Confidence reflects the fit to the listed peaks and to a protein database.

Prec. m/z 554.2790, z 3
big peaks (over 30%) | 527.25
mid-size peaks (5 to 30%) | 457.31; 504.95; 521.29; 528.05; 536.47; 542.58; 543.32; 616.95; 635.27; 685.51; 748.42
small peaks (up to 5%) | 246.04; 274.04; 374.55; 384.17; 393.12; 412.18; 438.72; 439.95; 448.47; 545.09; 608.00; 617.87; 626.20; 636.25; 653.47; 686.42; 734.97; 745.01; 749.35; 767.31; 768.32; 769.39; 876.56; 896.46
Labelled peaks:
m/z 521.29: y4
m/z 635.27: y5 +N
m/z 748.42: y6 +I
m/z 876.56: y7 +K
m/z 438.72: y7 2+
m/z 616.95: y10 2+ +ENI
m/z 685.51: y11 2+ +H
m/z 543.32: y9-H2O 2+
m/z 274.04: b2-H2O
m/z 412.18: b3-NH3
m/z 768.32: b6-NH3
m/z 457.31: b7 2+ or y11 3+
m/z 636.25: y5 iso1
m/z 749.35: y6 iso1
m/z 769.39: b6-NH3 iso1
Possible identities:
- QYHENIKINQAM[+15.9949]R (0.99)
PTMs: oxidation on M12; Molecular formula: C70H113N23O22S; Intensity explained: 31%; Bonds covered: 6 of 12; Protein's organism: Homo sapiens; Precursor neutral mass: 1659.815 Da

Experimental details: The material is from Homo sapiens. Conditions of this sample: strain: MCF-7; material: cells; extract: immunoprecipitate, in-gel trypsin digest. Enzyme used for proteolysis: trypsin. Fragment m/z values are accurate only to about 0.5.